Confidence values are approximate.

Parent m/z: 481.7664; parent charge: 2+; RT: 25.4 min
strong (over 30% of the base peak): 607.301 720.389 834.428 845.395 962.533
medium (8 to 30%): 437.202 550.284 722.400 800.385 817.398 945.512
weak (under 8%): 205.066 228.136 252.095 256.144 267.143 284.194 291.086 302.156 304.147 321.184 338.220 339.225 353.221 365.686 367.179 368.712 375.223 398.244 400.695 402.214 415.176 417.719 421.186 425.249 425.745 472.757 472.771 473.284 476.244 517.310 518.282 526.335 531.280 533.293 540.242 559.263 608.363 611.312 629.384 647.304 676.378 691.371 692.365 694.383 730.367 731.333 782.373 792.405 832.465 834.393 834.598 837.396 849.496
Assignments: 437.202 = y3 +MMR, 550.284 = y4 +L, 607.301 = y5 +G, 720.389 = y6 +L, 834.428 = y7 +N, 417.719 = y7²⁺, 526.335 = b5, 817.398 = y7-NH3, 338.220 = b3-H2O, 472.757 = p-H2O²⁺, 962.533 = p, 228.136 = NL internal, 284.194 = LGL internal, 302.156 = GLM internal
Sequence: KNLGLMMR (almost certain, 99%)
Mods: none
Chemical formula: C40H75N13O10S2
Monoisotopic mass: 961.5201 Da
Observed mass: 961.518 Da

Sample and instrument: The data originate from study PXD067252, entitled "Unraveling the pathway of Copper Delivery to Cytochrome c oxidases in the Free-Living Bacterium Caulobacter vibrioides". The sample derives from Caulobacter vibrioides NA1000. Sample conditions: strain: NA1000; material: whole cells. Proteolysis was carried out with trypsin. Instrument: timsTOF Pro.